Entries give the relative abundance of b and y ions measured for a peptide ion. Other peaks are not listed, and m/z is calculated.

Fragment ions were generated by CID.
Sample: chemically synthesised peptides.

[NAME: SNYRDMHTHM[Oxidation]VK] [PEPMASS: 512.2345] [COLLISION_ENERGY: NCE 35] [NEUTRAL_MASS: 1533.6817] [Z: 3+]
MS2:
246.18 : 0.018 (y2)
316.17 : 0.036 (y5++)
384.69 : 0.054 (y6++)
393.22 : 0.036 (y3)
450.21 : 0.929 (y7++)
452.69 : 0.143 (b7++)
503.21 : 0.250 (b8++)
530.28 : 0.107 (y4)
571.74 : 0.071 (b9++)
585.78 : 0.036 (y9++)
631.32 : 0.161 (y5)
636.27 : 1.000 (b5)
645.26 : 0.196 (b10++)
667.31 : 0.125 (y10++)
694.80 : 0.518 (b11++)
724.33 : 0.018 (y11++)
767.31 : 0.036 (b6)
768.38 : 0.036 (y6)
904.37 : 0.018 (b7)

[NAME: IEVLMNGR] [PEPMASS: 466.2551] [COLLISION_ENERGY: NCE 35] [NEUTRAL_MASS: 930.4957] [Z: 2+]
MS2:
232.14 : 0.020 (y2)
243.13 : 0.560 (b2)
295.66 : 0.010 (y5++)
342.20 : 0.270 (b3)
345.19 : 0.060 (y6++)
346.18 : 0.120 (y3)
409.71 : 0.030 (y7++)
455.29 : 0.320 (b4)
477.22 : 0.360 (y4)
586.33 : 0.070 (b5)
590.31 : 0.400 (y5)
689.38 : 1.000 (y6)
700.37 : 0.020 (b6)
818.42 : 0.050 (y7)

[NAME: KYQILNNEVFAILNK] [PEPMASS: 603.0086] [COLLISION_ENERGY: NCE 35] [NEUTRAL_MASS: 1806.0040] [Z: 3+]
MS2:
244.17 : 0.090 (y4++)
261.16 : 0.130 (y2)
279.68 : 0.010 (y5++)
353.22 : 0.110 (y6++)
374.24 : 0.200 (y3)
380.72 : 0.070 (b6++)
402.75 : 0.120 (y7++)
420.22 : 0.020 (b3)
467.27 : 0.050 (y8++)
487.32 : 0.190 (y4)
502.26 : 0.450 (b8++)
524.30 : 0.150 (y9++)
533.31 : 0.030 (b4)
551.80 : 1.000 (b9++)
558.36 : 0.270 (y5)
581.32 : 0.140 (y10++)
625.33 : 0.010 (b10++)
637.86 : 0.040 (y11++)
660.85 : 0.220 (b11++)
694.40 : 0.050 (y12++)
705.43 : 0.740 (y6)
717.39 : 0.370 (b12++)
760.44 : 0.090 (b6)
773.94 : 0.390 (b13++)
804.50 : 0.170 (y7)
830.96 : 0.120 (b14++)
839.96 : 0.050 (y14++)
874.48 : 0.020 (b7)
933.54 : 0.040 (y8)
1003.52 : 0.040 (b8)
1047.58 : 0.050 (y9)
1102.59 : 0.010 (b9)

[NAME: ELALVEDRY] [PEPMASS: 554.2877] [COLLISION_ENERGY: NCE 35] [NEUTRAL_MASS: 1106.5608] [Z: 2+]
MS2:
182.08 : 0.040 (y1)
243.13 : 0.060 (b2)
314.17 : 0.110 (b3)
338.18 : 0.040 (y2)
397.71 : 0.040 (y6++)
427.26 : 0.120 (b4)
433.22 : 0.050 (y7++)
453.21 : 0.180 (y3)
463.75 : 0.070 (b8++)
526.32 : 0.160 (b5)
582.25 : 1.000 (y4)
655.37 : 0.050 (b6)
681.32 : 0.930 (y5)
794.40 : 0.210 (y6)
865.44 : 0.250 (y7)
926.49 : 0.080 (b8)

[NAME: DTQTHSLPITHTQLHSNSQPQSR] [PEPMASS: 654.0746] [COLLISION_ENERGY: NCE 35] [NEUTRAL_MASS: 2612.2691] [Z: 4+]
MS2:
244.13 : 0.082 (y4++)
390.21 : 0.020 (y3)
440.71 : 0.102 (b8++)
444.89 : 0.020 (b12+++)
446.19 : 0.061 (b4)
452.22 : 0.082 (y8++)
487.26 : 1.000 (y4)
507.25 : 0.184 (y13+++)
520.75 : 0.061 (y9++)
540.93 : 0.184 (y14+++)
547.78 : 0.061 (b10++)
570.96 : 0.143 (b15+++)
577.29 : 0.061 (y10++)
583.25 : 0.102 (b5)
599.97 : 0.204 (b16+++)
610.98 : 0.592 (y16+++)
615.32 : 0.122 (y5)
616.31 : 0.143 (b11++)
637.98 : 0.122 (b17+++)
641.32 : 0.367 (y11++)
666.83 : 0.245 (b12++)
670.28 : 0.061 (b6)
677.68 : 0.143 (y18+++)
691.84 : 0.245 (y12++)
702.35 : 0.224 (y6)
709.68 : 0.388 (b19+++)
723.37 : 0.469 (y19+++)
730.86 : 0.082 (b13++)
757.05 : 0.408 (y20+++)
760.37 : 0.510 (y13++)
783.36 : 0.163 (b7)
784.72 : 0.082 (b21+++)
787.40 : 0.184 (b14++)
799.74 : 0.102 (y21+++)
810.90 : 0.469 (y14++)
816.40 : 0.163 (y7)
833.42 : 0.041 (y22+++)
855.93 : 0.245 (b15++)
867.44 : 0.102 (y15++)
899.45 : 0.041 (b16++)
903.43 : 0.184 (y8)
915.96 : 0.306 (y16++)
956.47 : 0.061 (b17++)
972.51 : 0.041 (y17++)
993.50 : 0.122 (b9)
999.99 : 0.020 (b18++)
1016.02 : 0.041 (y18++)
1040.49 : 0.020 (y9)
1064.01 : 0.061 (b19++)
1094.55 : 0.061 (b10)

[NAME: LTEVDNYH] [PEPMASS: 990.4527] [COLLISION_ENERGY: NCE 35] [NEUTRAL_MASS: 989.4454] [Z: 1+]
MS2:
319.14 : 0.090 (y2)
344.18 : 0.030 (b3)
433.18 : 0.300 (y3)
443.25 : 0.050 (b4)
548.21 : 0.450 (y4)
558.28 : 0.140 (b5)
647.28 : 0.480 (y5)
672.32 : 0.140 (b6)
776.32 : 0.340 (y6)
835.38 : 1.000 (b7)
877.37 : 0.060 (y7)

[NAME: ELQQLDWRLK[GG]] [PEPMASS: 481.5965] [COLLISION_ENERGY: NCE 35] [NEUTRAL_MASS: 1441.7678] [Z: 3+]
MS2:
243.13 : 0.020 (b2)
261.16 : 0.080 (y1)
265.67 : 0.060 (y3++)
358.71 : 0.400 (y4++)
371.19 : 0.010 (b3)
374.24 : 0.090 (y2)
416.23 : 1.000 (y5++)
472.77 : 0.600 (y6++)
530.34 : 0.030 (y3)
535.27 : 0.020 (b8++)
536.80 : 0.400 (y7++)
591.82 : 0.140 (b9++)
600.83 : 0.110 (y8++)
716.42 : 0.030 (y4)
727.36 : 0.020 (b6)
831.45 : 0.010 (y5)

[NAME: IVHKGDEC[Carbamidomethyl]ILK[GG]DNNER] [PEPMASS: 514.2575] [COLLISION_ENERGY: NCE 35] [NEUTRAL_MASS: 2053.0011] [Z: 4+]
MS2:
175.12 : 0.010 (y1)
213.16 : 0.050 (b2)
304.16 : 0.020 (y2)
325.68 : 0.020 (b6++)
350.22 : 0.020 (b3)
390.21 : 0.010 (b7++)
418.20 : 0.050 (y3)
445.21 : 0.050 (y6++)
470.22 : 0.120 (b8++)
501.75 : 0.100 (y7++)
526.76 : 0.040 (b9++)
532.25 : 0.060 (y4)
546.28 : 0.020 (b13+++)
558.29 : 0.020 (y8++)
568.94 : 0.040 (y13+++)
583.31 : 0.090 (b10++)
584.29 : 0.020 (b14+++)
614.62 : 1.000 (y14+++)
638.31 : 0.020 (y9++)
647.27 : 0.370 (y5)
702.83 : 0.010 (y10++)
704.37 : 0.030 (b11++)
761.89 : 0.010 (b12++)
788.85 : 0.020 (y12++)
852.90 : 0.020 (y13++)
889.41 : 0.020 (y6)

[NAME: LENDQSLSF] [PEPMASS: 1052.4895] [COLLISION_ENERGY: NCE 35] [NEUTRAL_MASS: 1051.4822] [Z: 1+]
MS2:
357.18 : 0.032 (b3)
366.20 : 0.011 (y3)
453.23 : 0.021 (y4)
472.20 : 0.129 (b4)
581.29 : 0.118 (y5)
600.26 : 0.301 (b5)
687.29 : 0.355 (b6)
696.32 : 0.054 (y6)
800.38 : 1.000 (b7)
810.36 : 0.151 (y7)
887.41 : 0.807 (b8)

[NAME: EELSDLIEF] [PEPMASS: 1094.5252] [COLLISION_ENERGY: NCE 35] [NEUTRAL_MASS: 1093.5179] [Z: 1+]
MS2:
372.18 : 0.030 (b3)
574.24 : 0.050 (b5)
636.32 : 0.010 (y5)
687.32 : 0.380 (b6)
723.36 : 0.030 (y6)
800.40 : 1.000 (b7)
836.44 : 0.070 (y7)
929.45 : 0.850 (b8)

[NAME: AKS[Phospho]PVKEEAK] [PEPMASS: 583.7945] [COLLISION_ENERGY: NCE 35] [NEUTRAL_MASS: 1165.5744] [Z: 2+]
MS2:
200.14 : 0.630 (b2)
218.15 : 0.420 (y2)
282.13 : 0.020 (b5++)
346.18 : 0.080 (b6++)
347.19 : 0.120 (y3)
352.20 : 0.020 (y6++)
367.14 : 0.120 (b3)
400.73 : 0.040 (y7++)
464.19 : 0.010 (b4)
475.22 : 0.040 (b8++)
476.24 : 0.210 (y4)
484.23 : 0.340 (y8++)
510.74 : 0.080 (b9++)
548.28 : 0.160 (y9++)
563.26 : 0.100 (b5)
604.33 : 0.140 (y5)
691.35 : 0.130 (b6)
703.40 : 0.050 (y6)
800.45 : 1.000 (y7)
820.40 : 0.130 (b7)
949.44 : 0.650 (b8)
967.45 : 0.300 (y8)
1020.48 : 0.200 (b9)